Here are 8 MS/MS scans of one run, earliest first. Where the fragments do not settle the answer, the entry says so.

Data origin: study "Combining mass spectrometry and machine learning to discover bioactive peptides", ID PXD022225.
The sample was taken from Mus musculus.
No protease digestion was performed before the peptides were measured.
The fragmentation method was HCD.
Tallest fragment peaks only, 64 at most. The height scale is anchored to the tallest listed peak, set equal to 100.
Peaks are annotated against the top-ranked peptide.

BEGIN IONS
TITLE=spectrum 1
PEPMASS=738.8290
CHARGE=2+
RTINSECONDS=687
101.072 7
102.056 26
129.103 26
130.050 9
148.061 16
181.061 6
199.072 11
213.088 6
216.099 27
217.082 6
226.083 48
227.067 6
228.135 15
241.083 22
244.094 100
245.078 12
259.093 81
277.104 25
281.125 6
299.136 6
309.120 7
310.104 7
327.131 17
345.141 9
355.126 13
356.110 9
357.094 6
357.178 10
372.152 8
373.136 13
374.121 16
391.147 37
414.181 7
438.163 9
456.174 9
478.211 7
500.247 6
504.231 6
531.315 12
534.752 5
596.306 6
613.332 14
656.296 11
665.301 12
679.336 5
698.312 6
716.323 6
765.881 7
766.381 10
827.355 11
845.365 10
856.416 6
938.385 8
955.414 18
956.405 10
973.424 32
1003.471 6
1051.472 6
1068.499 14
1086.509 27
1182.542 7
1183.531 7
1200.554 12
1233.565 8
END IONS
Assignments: 148.061 = y_1; 277.104 = y_2; 391.147 = y_3; 504.231 = y_4; 1003.471 = y_8; 1233.565 = y_10; 244.094 = b_2; 345.141 = b_3; 716.323 = b_6; 845.365 = b_7; 973.424 = b_8; 1086.509 = b_9; 1200.554 = b_10; 665.301 = b_11^2; 130.050 = y_1-H2O; 259.093 = y_2-H2O; 373.136 = y_3-H2O; 374.121 = y_3-NH3; 226.083 = b_2-H2O; 227.067 = b_2-NH3; 327.131 = b_3-H2O; 456.174 = b_4-H2O; 698.312 = b_6-H2O; 827.355 = b_7-H2O; 414.181 = b_7-H2O^2; 955.414 = b_8-H2O; 956.405 = b_8-NH3; 478.211 = b_8-H2O^2; 1068.499 = b_9-H2O; 534.752 = b_9-H2O^2; 1182.542 = b_10-H2O; 1183.531 = b_10-NH3; 656.296 = b_11-H2O^2; 102.056 = a_1; 216.099 = a_2; 228.135 = int(IN); 357.178 = int(INE); 372.152 = int(NEQ); 500.247 = int(KNEQ); 101.072 = immonium Q
Likeliest peptide: ENTEKNEQINEE (prob. 99%)
Error: +4.0 ppm | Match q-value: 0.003 | Observed mass: 1475.643 Da | Stretches of unproven order: E1-N2, K5-N6

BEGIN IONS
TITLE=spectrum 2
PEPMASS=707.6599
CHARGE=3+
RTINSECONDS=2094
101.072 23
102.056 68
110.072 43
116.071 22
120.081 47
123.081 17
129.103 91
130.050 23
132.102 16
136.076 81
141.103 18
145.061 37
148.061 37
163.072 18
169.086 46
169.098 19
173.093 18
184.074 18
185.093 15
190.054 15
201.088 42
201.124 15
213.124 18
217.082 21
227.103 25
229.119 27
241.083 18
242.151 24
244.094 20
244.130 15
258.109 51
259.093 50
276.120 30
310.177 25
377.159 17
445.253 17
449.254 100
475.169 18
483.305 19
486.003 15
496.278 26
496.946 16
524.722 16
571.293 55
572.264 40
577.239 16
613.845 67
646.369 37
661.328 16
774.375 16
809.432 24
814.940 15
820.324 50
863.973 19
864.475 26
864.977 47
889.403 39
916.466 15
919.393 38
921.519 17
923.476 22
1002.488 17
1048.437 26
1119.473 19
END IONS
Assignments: 163.072 = y_2; 774.375 = y_8; 889.403 = y_9; 1002.488 = y_10; 377.159 = b_3; 577.239 = b_5; 820.324 = b_8; 919.393 = b_9; 1048.437 = b_10; 524.722 = b_10^2; 1119.473 = b_11; 145.061 = y_2-H2O; 173.093 = y_4-NH3^2; 101.072 = immonium Q; 102.056 = immonium E; 110.072 = immonium H
Likeliest peptide: [Gln->pyro-Glu]-QQHAEADGVEALDSTSHAKSG (prob. 90%)
Error: +8.1 ppm | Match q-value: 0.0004 | Observed mass: 2119.958 Da | Stretches of unproven order: Q1-H3, A4-E5, A6-G8, S14-K19, S20-G21

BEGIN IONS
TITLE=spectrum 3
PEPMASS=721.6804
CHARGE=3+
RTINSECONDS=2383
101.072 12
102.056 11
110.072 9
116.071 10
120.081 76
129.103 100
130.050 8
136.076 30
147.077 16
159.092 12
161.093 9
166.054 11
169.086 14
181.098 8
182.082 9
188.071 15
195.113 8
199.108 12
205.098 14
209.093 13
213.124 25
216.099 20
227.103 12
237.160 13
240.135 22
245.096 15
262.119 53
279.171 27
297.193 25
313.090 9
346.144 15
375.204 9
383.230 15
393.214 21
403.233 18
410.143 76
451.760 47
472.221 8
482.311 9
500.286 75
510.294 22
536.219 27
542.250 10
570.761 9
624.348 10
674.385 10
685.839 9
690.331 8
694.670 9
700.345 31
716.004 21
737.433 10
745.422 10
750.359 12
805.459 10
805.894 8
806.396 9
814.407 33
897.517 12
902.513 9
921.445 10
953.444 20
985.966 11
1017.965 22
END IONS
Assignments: 205.098 = y_1; 536.219 = y_4; 953.444 = y_16^2; 1017.965 = y_17^2; 814.407 = b_14^2; 472.221 = y_4-CH4SO; 921.445 = y_16-CH4SO^2; 985.966 = y_17-CH4SO^2; 240.135 = b_2-H2O; 805.894 = b_14-NH3^2; 700.345 = precursor-CH4SO^3; 716.004 = precursor-NH3^3; 102.056 = immonium E; 159.092 = immonium W; 806.396 = b_14-NH3^2 13C
Likeliest peptide: KESTENAPRTRLEDPSM[Oxidation]W (prob. 60%)
Observed mass: 2162.019 Da

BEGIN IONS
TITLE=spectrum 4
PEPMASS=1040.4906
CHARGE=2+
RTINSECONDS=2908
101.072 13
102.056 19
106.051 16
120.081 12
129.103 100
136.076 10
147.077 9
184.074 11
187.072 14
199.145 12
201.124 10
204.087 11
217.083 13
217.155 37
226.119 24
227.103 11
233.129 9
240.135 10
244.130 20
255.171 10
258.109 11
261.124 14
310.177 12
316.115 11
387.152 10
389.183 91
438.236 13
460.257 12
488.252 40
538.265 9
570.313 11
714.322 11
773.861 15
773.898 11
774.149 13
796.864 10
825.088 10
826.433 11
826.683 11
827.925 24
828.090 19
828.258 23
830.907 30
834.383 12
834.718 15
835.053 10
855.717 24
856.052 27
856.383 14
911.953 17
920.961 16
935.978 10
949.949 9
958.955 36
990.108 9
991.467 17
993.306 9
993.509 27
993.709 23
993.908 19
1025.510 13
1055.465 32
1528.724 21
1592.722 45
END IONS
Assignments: 714.322 = y_7; 1055.465 = y_10; 1592.722 = y_17; 796.864 = y_17^2; 261.124 = b_2; 389.183 = b_3; 488.252 = b_4; 1025.510 = b_11; 949.949 = b_20^2; 991.467 = y_10-CH4SO; 1528.724 = y_17-CH4SO; 233.129 = a_2; 460.257 = a_4; 226.119 = int(GPA); 101.072 = immonium Q; 136.076 = immonium Y
Likeliest peptide: PYQVPSGPAGAPPM[Oxidation]PGGPHSY (prob. 90%)
Error: +7.0 ppm | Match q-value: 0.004 | Observed mass: 2078.967 Da | Stretches of unproven order: P1-Y2, P5-A11, P12-M14, P15-S20

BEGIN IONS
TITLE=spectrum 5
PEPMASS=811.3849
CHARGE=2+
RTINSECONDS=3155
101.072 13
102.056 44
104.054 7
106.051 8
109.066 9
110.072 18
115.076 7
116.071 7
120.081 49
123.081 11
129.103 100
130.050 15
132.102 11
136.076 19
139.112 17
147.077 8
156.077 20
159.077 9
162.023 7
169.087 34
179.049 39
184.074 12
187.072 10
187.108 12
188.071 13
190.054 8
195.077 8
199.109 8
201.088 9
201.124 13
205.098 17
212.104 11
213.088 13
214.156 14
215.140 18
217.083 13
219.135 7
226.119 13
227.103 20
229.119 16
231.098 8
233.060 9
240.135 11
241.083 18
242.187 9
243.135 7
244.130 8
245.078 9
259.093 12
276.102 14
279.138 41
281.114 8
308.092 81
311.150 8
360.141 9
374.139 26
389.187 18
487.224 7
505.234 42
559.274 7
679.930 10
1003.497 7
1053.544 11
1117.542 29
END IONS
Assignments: 132.102 = y_1; 279.138 = y_2; 505.234 = y_4; 1003.497 = b_8; 1117.542 = b_9; 559.274 = b_9^2; 215.140 = y_2-CH4SO; 487.224 = y_4-H2O; 101.072 = a_1; 102.056 = immonium E; 104.054 = immonium M
Likeliest peptide: QMQRQLMSNPEM[Oxidation]L (prob. 25%)
Observed mass: 1620.755 Da

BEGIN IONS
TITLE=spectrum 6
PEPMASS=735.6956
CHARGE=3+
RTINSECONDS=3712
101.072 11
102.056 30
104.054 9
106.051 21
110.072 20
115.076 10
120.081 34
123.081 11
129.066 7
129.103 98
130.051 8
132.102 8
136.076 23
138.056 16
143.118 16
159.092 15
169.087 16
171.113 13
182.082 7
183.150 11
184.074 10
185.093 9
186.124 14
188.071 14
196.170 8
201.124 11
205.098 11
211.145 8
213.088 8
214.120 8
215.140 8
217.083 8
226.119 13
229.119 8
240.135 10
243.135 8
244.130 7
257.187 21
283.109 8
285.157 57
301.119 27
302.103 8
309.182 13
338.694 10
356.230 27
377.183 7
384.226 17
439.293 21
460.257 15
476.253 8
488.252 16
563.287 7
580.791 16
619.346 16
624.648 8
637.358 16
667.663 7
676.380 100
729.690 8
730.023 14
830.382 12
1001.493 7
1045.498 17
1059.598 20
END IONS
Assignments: 205.098 = y_1; 830.382 = y_6; 580.791 = y_9^2; 1045.498 = b_9; 729.690 = precursor-H2O^3; 730.023 = precursor-NH3^3; 101.072 = immonium Q; 102.056 = immonium E; 136.076 = immonium Y; 159.092 = immonium W
Likeliest peptide: [Gln->pyro-Glu]-QSEVIRAYDTTKQRPDEW (prob. 60%)
Observed mass: 2204.065 Da

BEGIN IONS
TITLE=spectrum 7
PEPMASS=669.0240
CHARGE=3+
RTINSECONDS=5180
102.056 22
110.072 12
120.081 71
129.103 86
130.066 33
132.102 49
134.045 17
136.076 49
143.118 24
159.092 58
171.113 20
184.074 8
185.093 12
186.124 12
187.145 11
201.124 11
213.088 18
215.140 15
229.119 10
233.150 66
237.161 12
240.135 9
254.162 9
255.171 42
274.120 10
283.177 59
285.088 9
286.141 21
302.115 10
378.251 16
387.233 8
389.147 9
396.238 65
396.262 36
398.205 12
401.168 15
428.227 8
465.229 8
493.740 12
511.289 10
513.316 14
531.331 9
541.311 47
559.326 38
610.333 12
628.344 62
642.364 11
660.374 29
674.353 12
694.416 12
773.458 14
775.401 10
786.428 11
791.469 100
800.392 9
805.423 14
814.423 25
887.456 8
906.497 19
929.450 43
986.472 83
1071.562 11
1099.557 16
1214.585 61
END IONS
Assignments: 132.102 = y_1; 233.150 = y_2; 694.416 = y_6; 791.469 = y_7; 396.238 = y_7^2; 906.497 = y_8; 254.162 = b_2; 428.227 = b_4; 541.311 = b_5; 628.344 = b_6; 814.423 = b_7; 929.450 = b_8; 465.229 = b_8^2; 986.472 = b_9; 493.740 = b_9^2; 1099.557 = b_10; 1214.585 = b_11; 805.423 = b_15^2; 215.140 = y_2-H2O; 773.458 = y_7-H2O; 387.233 = y_7-H2O^2; 610.333 = b_6-H2O; 513.316 = a_5; 786.428 = a_7; 1071.562 = a_10; 143.118 = int(GL-CO); 171.113 = int(GL); 185.093 = int(PS); 186.124 = int(GK); 201.124 = int(SI); 213.088 = int(DP); 229.119 = int(LD); 274.120 = int(SW); 283.177 = int(PGK); 286.141 = int(DGL); 302.115 = int(WD); 389.147 = int(SWD); 396.262 = int(PGKL); 398.205 = int(DPGK); 401.168 = int(DGLD); 559.326 = int(PGKLY); 660.374 = int(PGKLYT); 136.076 = immonium Y; 159.092 = immonium W
Likeliest peptide: RPSSISWDGLDPGKLYTL (prob. 99%)
Error: +9.2 ppm | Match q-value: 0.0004 | Observed mass: 2004.050 Da | Stretches of unproven order: R1-P2, G13-L15

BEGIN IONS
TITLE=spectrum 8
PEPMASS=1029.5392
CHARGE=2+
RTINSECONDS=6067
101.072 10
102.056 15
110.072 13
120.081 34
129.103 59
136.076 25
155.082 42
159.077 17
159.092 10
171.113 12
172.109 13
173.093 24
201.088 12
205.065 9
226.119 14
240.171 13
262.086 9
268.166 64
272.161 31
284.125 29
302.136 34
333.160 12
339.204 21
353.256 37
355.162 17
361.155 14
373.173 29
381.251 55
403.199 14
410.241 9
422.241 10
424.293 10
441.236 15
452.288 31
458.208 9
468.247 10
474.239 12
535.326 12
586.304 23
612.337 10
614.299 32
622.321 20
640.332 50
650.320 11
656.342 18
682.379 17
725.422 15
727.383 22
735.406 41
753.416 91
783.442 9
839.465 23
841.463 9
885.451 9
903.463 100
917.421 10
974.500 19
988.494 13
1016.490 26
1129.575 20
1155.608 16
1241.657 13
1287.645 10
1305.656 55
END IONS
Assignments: 650.320 = y_7; 903.463 = y_10; 974.500 = y_11; 1305.656 = y_14; 173.093 = b_2; 302.136 = b_3; 373.173 = b_4; 640.332 = b_7; 753.416 = b_8; 1155.608 = b_12; 102.056 = y_1-H2O; 159.077 = y_2-H2O; 272.161 = y_3-H2O; 839.465 = y_10-CH4SO; 885.451 = y_10-H2O; 1241.657 = y_14-CH4SO; 1287.645 = y_14-H2O; 155.082 = b_2-H2O; 284.125 = b_3-H2O; 355.162 = b_4-H2O; 622.321 = b_7-H2O; 735.406 = b_8-H2O; 612.337 = a_7; 725.422 = a_8; 171.113 = int(GL); 201.088 = int(EA); 205.065 = int(GM[Oxidation]); 226.119 = int(APG); 262.086 = int(GM[Oxidation]G); 268.166 = int(PGL); 339.204 = int(APGL); 361.155 = int(GVGM[Oxidation]); 381.251 = int(PGLI); 403.199 = int(PSFA); 458.208 = int(PGVGM[Oxidation]); 120.081 = immonium F
Likeliest peptide: ATEAPGLIPSFAPGVGM[Oxidation]GVLGT (prob. 90%)
Error: +6.6 ppm | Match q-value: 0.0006 | Observed mass: 2057.064 Da | Stretches of unproven order: A1-T2, P5-L7, P9-F11, P13-V15, G16-T22